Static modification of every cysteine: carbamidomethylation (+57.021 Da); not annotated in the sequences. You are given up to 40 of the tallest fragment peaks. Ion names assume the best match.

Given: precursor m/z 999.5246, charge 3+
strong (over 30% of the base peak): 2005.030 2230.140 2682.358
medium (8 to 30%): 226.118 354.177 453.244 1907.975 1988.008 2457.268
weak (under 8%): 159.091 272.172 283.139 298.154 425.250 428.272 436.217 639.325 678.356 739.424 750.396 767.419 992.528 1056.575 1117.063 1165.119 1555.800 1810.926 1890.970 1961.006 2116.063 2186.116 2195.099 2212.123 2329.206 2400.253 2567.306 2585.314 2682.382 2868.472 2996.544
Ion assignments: 272.172 = y2 +PR; 428.272 = y3 +R; 1056.575 = y9; 1555.800 = y14; 1810.926 = y17 +PSA; 1907.975 = y18 +P; 2005.030 = y19 +P; 2230.140 = y21 +PQ; 2329.206 = y22 +V; 2400.253 = y23 +A; 2457.268 = y24 +G; 2585.314 = y25 +Q; 2682.382 = y26 +P; 2868.472 = y27 +W; 767.419 = b7; 992.528 = b9 +PQ; 1988.008 = y19-NH3; 2116.063 = y20-NH3; 2212.123 = y21-H2O; 2567.306 = y25-H2O; 298.154 = b2-NH3; 750.396 = b7-NH3; 739.424 = a7; 2996.544 = precursor; 226.118 = PQ internal; 283.139 = PQG internal; 354.177 = PQGA internal; 453.244 = PQGAV internal; 159.091 = immonium W
Best hit: KWPQGAVPQPPPSAPATTEVTTTPERPR (99%)
Modified residues: none
Molecular formula: C133H210N38O41
Intensity explained: 81%
Measured neutral mass: 2995.552 Da
Stretches of unproven order: P8-Q9, P12-A14, P15-E19, V20-E25, P27-R28

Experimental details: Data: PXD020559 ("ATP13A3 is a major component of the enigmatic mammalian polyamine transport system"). Organism(s): Cricetulus griseus. Conditions of this sample: strain: CHO cells; material: cells; extract: membrane fraction. Proteins were proteolysed with trypsin. Tandem mass spectra were obtained on Q Exactive HF. Multiply charged fragments may be listed at their singly charged m/z, since the data were charge-deconvoluted.